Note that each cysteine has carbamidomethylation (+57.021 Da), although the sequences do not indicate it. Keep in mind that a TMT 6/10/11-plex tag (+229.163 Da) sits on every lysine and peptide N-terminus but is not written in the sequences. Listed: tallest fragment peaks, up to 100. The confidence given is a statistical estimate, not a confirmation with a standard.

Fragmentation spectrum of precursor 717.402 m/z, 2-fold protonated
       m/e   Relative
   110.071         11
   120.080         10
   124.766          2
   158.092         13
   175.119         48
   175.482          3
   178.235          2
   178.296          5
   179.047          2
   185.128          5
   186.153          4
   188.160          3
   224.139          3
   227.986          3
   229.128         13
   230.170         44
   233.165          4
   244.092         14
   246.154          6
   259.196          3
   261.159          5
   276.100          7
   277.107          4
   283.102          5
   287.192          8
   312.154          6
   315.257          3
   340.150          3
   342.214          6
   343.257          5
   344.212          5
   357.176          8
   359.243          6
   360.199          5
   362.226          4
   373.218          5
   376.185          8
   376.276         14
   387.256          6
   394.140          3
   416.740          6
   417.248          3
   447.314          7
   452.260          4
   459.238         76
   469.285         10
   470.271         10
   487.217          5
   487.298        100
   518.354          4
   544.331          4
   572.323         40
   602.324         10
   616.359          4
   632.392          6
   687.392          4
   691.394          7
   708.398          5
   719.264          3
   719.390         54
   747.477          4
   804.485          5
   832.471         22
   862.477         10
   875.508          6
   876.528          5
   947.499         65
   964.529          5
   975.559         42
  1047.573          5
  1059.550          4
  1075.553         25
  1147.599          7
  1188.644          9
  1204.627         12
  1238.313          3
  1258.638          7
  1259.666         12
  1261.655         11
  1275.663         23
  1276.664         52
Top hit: GGDIFLDQLAR
Confidence: 99%
Also possible: -
Modifications: only the fixed ones; Explained intensity: 71%; Bonds covered: 10 of 10; Precursor neutral mass: 1432.789 Da
Assigned peaks: 175.12 -> y1+ | 246.15 -> y2+ | 359.24 -> y3+ | 487.30 -> y4+ | 602.32 -> y5+ | 862.48 -> y7+ | 975.56 -> y8+ | 1147.60 -> y10+ | 287.19 -> b1+ | 344.21 -> b2+ | 459.24 -> b3+ | 572.32 -> b4+ | 719.39 -> b5+ | 832.47 -> b6+ | 947.50 -> b7+ | 1075.55 -> b8+ | 1188.64 -> b9+ | 1259.67 -> b10+ | 158.09 -> y1-NH3+ | 229.13 -> y2-NH3+ | 342.21 -> y3-NH3+ | 469.29 -> y4-H2O+ | 470.27 -> y4-NH3+ | 259.20 -> a1+ | 544.33 -> a4+ | 691.39 -> a5+ | 804.49 -> a6+ | 708.40 -> prec-H2O++ | 185.13 -> int(LA) | 233.17 -> int(IF-CO) | 244.09 -> int(DQ) | 261.16 -> int(IF) | 357.18 -> int(LDQ) | 376.19 -> int(DIF) | 120.08 -> immonium F | 230.17 -> cleaved tag

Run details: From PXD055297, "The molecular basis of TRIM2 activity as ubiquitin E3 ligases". The study's record names Homo sapiens and Mus musculus. Experimental condition: method: TMT isobaric labelling, high pH reversed-phase fractionation, nanoLC-MS/MS DDA; fraction: fraction 11. Protein digestion was performed with trypsin. Fragmentation = HCD.